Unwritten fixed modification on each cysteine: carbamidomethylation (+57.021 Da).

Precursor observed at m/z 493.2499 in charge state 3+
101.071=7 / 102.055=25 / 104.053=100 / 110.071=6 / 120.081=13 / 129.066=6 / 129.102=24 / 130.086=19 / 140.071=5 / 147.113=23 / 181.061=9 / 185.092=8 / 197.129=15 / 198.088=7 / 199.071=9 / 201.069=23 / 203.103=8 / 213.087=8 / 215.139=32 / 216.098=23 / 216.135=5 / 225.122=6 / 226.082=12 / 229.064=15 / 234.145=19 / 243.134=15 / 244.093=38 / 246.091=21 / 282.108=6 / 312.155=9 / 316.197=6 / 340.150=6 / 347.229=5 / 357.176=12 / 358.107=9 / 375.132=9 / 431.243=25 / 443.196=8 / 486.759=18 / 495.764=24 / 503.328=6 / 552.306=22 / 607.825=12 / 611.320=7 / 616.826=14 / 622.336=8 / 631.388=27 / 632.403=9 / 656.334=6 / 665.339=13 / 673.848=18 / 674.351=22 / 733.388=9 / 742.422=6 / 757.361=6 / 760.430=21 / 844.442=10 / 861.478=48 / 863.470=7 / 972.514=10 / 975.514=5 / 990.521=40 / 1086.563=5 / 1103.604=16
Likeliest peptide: MNELETEQRLSK, probability 99%
Modifications: none
Molecular formula: C60H104N18O23S
Calculated mass: 1476.7242 Da
Explained intensity: 78%
Protein match: Protein Hook homolog 1 (HOOK1, Q9UJC3)
Residues: 503-514
Observed mass: 1476.728 Da
Matched peaks: 101.071 -> imm. Q; 102.055 -> imm. E; 104.053 -> imm. M; 129.102 -> y1-H2O+; 130.086 -> y1-NH3+; 147.113 -> y1+; 215.139 -> internal EL-CO; 216.098 -> internal NE-CO; 216.135 -> y2-H2O+; 225.122 -> internal EL-H2O; 226.082 -> internal NE-H2O; 229.064 -> b2-NH3+; 234.145 -> y2+; 243.134 -> internal EL; 244.093 -> internal NE; 246.091 -> b2+; 316.197 -> y5++; 347.229 -> y3+; 357.176 -> internal NEL; 358.107 -> b3-NH3+; 375.132 -> b3+; 431.243 -> y7++; 486.759 -> y8-H2O++; 495.764 -> y8++; 503.328 -> y4+; 552.306 -> y9++; 607.825 -> y10-H2O++; 616.826 -> y10++; 631.388 -> y5+; 665.339 -> y11-NH3++; 673.848 -> y11++; 674.351 -> y11++ isotope; 742.422 -> y6-H2O+; 760.430 -> y6+; 861.478 -> y7+; 972.514 -> y8-H2O+; 990.521 -> y8+; 1103.604 -> y9+

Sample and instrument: The sample was prepared from Homo sapiens. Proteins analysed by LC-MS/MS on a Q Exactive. Conditions of this sample: method: Q Exactive, LC-MS/MS. Protease for the digest: trypsin. The fragments were produced by HCD.